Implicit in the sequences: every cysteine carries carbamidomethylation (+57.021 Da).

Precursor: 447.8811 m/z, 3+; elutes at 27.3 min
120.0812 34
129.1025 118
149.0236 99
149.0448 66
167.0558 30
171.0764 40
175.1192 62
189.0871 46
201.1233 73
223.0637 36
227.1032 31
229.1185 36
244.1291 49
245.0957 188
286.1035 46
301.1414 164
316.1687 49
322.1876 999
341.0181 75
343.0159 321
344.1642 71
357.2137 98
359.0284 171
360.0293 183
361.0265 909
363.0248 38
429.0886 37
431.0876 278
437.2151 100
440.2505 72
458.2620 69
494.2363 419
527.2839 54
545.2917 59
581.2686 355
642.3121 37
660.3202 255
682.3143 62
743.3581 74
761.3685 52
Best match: KDITSDTSGDFR (prob. 0.99)
Elemental formula: C55H88N16O23
Monoisotopic mass: 1340.6208 Da
Precursor mass error: +0.5 ppm
Intensity explained: 52%
Source protein: Annexin A1 (ANXA1, P04083)
Species: Homo sapiens
Neutral mass: 1340.621 Da
Labelled peaks:
120.0812 34 immonium F
129.1025 118 unassigned
149.0236 99 unassigned
149.0448 66 unassigned
167.0558 30 unassigned
171.0764 40 TS-H2O internal
175.1192 62 y(1)
189.0871 46 TS internal
201.1233 73 DI-CO internal
223.0637 36 unassigned
227.1032 31 b(2)-NH3
229.1185 36 DI internal
244.1291 49 b(2)
245.0957 188 unassigned
286.1035 46 unassigned
301.1414 164 unassigned
316.1687 49 unassigned
322.1876 999 y(2)
341.0181 75 unassigned
343.0159 321 unassigned
344.1642 71 unassigned
357.2137 98 b(3)
359.0284 171 unassigned
360.0293 183 unassigned
361.0265 909 unassigned
363.0248 38 unassigned
429.0886 37 unassigned
431.0876 278 unassigned
437.2151 100 y(3)
440.2505 72 b(4)-H2O
458.2620 69 b(4)
494.2363 419 y(4)
527.2839 54 b(5)-H2O
545.2917 59 b(5)
581.2686 355 y(5)
642.3121 37 b(6)-H2O
660.3202 255 b(6)
682.3143 62 y(6)
743.3581 74 b(7)-H2O
761.3685 52 b(7)

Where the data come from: Species: Homo sapiens. Peptide fragmentation: HCD.